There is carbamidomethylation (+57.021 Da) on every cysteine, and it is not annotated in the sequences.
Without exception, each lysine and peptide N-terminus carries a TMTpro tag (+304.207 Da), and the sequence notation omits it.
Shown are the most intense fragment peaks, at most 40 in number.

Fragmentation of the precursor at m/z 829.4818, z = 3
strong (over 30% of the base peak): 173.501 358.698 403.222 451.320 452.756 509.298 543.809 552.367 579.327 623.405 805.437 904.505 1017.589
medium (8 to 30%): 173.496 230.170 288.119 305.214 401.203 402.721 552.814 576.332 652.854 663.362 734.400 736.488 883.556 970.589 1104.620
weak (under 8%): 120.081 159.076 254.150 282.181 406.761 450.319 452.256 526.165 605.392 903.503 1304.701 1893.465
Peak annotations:
* 451.320 = y1 +K
* 552.367 = y2 +T
* 623.405 = y3 +A
* 736.488 = y4 +L
* 883.556 = y5 +F
* 970.589 = y6 +S
* 576.332 = b3 +DGV
* 663.362 = b4 +S
* 734.400 = b5 +A
* 805.437 = b6 +A
* 904.505 = b7 +V
* 1017.589 = b8 +I
* 1104.620 = b9 +S
* 1304.701 = b11 +AE
* 605.392 = y3-H2O
* 159.076 = int(SA)
* 288.119 = int(SAE)
* 401.203 = int(ISAE)
* 120.081 = immonium F
* 305.214 = whole tag
Candidate sequences: {"DGVSAAVISAELVSFLATK": "firm"}
Chemical formula: C100[13C]14H190N22[15N]4O34
Calculated mass: 2485.4289 Da
Protein match: Phosphoglucomutase 2 (Pgm2, F7FLB2)
Taxon: Rattus norvegicus
Precursor neutral mass: 2485.424 Da
Order taken from the database: D1-V3, A10-E11, L12-V13

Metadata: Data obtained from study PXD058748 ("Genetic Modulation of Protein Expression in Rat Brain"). This sample is of Rattus norvegicus origin. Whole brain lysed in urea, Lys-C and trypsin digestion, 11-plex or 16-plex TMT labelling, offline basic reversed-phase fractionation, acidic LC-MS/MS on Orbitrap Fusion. Experimental condition: material: whole brain. The digestion used trypsin. For these measurements the instrument was Orbitrap Fusion and fragmentation was done by HCD.